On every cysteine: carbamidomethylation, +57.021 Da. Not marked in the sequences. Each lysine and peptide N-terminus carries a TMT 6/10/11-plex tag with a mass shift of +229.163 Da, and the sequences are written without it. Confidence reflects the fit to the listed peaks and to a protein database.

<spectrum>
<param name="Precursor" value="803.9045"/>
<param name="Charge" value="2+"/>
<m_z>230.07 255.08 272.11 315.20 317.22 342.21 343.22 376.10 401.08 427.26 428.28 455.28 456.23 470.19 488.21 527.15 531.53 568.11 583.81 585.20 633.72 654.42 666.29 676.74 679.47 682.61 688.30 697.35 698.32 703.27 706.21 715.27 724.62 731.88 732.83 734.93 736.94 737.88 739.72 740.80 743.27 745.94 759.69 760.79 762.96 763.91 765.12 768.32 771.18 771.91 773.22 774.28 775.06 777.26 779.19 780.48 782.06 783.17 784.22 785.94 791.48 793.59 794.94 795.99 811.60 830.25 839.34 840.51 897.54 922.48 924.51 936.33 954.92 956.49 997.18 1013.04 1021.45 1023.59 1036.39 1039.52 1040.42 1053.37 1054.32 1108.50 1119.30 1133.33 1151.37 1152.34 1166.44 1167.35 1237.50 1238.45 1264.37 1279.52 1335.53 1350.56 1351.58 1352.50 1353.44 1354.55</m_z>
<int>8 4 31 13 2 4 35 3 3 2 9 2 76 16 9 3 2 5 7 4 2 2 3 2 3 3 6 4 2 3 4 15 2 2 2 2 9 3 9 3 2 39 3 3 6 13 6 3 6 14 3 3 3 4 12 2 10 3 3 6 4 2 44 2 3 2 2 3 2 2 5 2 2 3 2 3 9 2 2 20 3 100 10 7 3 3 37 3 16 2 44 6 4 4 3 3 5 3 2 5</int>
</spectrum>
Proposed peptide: LIPGSNLDS[Phospho]EPR, 99%
Molecular formula: C63[13C]4H113N17[15N]O25P | Theoretical neutral mass: 1605.7966 Da | Error: -1.4 ppm | Organism: Homo sapiens | Precursor neutral mass: 1605.794 Da
Fragment ions:
| m/z | ion |
|---|---|
| 272.11 | y2 |
| 401.08 | y3 |
| 568.11 | y4 |
| 1054.32 | y9 |
| 1151.37 | y10 |
| 343.22 | b1 |
| 456.23 | b2 |
| 697.35 | b5 |
| 924.51 | b7 |
| 1039.52 | b8 |
| 1335.53 | b10 |
| 255.08 | y2-NH3 |
| 470.19 | y4-H3PO4 |
| 585.20 | y5-H3PO4 |
| 779.19 | y6-NH3 |
| 956.49 | y9-H3PO4 |
| 1036.39 | y9-H2O |
| 1053.37 | y10-H3PO4 |
| 1133.33 | y10-H2O |
| 1166.44 | y11-H3PO4 |
| 1021.45 | b8-H2O |
| 1108.50 | b9-H3PO4 |
| 1237.50 | b10-H3PO4 |
| 315.20 | a1 |
| 428.28 | a2 |
| 794.94 | precursor-H2O(2+) |
| 1040.42 | b8 iso1 |
| 1152.34 | y10 iso1 |
| 1167.35 | y11-H3PO4 iso1 |
| 1238.45 | b10-H3PO4 iso1 |

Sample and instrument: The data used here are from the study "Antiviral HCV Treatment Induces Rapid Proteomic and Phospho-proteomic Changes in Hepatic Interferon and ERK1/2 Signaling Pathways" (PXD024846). Derived from Homo sapiens. The measurements were made on Orbitrap Fusion. Fragments were measured at unit resolution, so match them within 0.5 m/z.